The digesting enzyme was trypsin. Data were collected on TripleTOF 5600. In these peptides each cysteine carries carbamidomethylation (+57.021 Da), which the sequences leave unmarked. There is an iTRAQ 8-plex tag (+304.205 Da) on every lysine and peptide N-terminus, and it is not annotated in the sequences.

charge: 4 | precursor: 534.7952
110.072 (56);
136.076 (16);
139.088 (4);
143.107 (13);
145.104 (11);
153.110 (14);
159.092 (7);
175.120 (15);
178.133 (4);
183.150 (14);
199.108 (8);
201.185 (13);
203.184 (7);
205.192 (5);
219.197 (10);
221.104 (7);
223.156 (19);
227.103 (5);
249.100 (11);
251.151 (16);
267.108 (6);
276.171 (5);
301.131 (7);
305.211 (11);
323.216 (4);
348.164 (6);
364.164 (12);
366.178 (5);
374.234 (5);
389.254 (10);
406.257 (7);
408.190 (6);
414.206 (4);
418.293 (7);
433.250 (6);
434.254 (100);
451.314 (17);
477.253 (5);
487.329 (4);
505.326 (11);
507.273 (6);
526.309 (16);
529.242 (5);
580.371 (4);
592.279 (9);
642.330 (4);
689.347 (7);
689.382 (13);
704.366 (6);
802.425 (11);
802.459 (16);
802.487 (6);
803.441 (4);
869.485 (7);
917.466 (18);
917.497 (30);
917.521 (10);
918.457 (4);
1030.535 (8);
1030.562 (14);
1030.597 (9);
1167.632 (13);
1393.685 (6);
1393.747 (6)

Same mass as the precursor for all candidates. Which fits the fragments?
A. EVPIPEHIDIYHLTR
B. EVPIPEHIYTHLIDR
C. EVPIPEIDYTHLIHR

A. For the b and y ions, the match counts are 12 for A, 7 for B and 5 for C.

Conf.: 99%
Assignments:
m/z 434.254: b1
m/z 110.072: H immonium
m/z 917.497: y7
m/z 223.156: internal HI-CO
m/z 251.151: internal HI
m/z 802.459: y6
m/z 136.076: Y immonium
m/z 526.309: y4
m/z 175.120: y1
m/z 1030.562: y8
m/z 689.382: y5
m/z 1167.632: y9
m/z 364.164: internal PEH
m/z 249.100: internal EH-H2O
m/z 505.326: a2
m/z 802.425: y13(2+)
m/z 389.254: y3
m/z 592.279: internal PEHID
m/z 199.108: internal PE-CO
m/z 406.257: a1
m/z 301.131: internal YH
m/z 1393.747: y11
m/z 267.108: internal EH
m/z 507.273: y8-NH3(2+)
m/z 366.178: internal HID
m/z 227.103: internal PE
m/z 529.242: internal DIYH
m/z 276.171: y2